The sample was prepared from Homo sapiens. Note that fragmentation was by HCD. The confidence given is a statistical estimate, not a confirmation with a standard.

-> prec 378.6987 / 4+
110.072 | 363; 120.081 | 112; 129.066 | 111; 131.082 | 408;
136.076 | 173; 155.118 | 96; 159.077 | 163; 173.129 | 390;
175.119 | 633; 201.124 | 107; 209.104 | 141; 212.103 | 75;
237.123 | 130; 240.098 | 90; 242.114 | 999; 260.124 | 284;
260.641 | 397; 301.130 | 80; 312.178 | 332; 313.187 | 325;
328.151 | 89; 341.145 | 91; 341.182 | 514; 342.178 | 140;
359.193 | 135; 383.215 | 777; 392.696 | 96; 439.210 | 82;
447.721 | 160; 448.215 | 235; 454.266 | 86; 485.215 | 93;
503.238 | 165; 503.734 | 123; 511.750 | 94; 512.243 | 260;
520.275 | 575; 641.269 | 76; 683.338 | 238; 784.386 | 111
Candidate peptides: {"SATVLQQTYHAHR": "99%"}
Monoisotopic mass: 1510.7641 Da; Organism: Homo sapiens; Observed mass: 1510.766 Da
Fragment matches: b3-H2O at 242.11 | y3 at 383.22 | y1 at 175.12 | y4 at 520.28 | b4-H2O at 341.18 | a2 at 131.08 | y4++ at 260.64 | internal TV-CO at 173.13 | imm(H) at 110.07 | y2 at 312.18 | b3 at 260.12 | y8-NH3++ at 512.24 | y5 at 683.34 | y7-NH3++ at 448.22 | imm(Y) at 136.08 | b2 at 159.08 | y7-H2O++ at 447.72 | internal HA at 209.10 | b4 at 359.19 | y6 at 784.39 | internal TV at 201.12 | y6++ at 392.70 | y8-H2O++ at 511.75 | b5-H2O at 454.27 | internal YH at 301.13